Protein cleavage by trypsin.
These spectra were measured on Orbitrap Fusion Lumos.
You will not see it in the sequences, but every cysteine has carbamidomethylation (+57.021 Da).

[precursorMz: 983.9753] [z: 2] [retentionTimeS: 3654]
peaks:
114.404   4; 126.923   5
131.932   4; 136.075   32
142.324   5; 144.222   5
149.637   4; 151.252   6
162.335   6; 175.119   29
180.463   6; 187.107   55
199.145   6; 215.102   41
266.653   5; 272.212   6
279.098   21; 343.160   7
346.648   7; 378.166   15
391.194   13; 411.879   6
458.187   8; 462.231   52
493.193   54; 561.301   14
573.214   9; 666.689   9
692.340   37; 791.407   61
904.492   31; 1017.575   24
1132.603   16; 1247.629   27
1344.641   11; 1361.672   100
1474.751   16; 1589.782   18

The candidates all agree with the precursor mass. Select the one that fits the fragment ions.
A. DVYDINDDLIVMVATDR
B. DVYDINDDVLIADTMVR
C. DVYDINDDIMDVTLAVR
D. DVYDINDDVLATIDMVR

Which one? A, DVYDINDDLIVMVATDR. b and y ions that find a matching peak: 16 for A, 11 for B, 11 for C and 10 for D.

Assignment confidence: 99%
What each peak is: y12 = 1361.672 | y7 = 791.407 | a2 = 187.107 | b4 = 493.193 | y4 = 462.231 | b2 = 215.102 | y6 = 692.340 | immonium Y = 136.075 | y8 = 904.492 | y1 = 175.119 | y11 = 1247.629 | y9 = 1017.575 | int(YD) = 279.098 | y14 = 1589.782 | y13 = 1474.751 | y10 = 1132.603 | b3 = 378.166 | y5 = 561.301 | y3 = 391.194 | y12-NH3 = 1344.641 | int(DIND) = 458.187 | int(DIN) = 343.160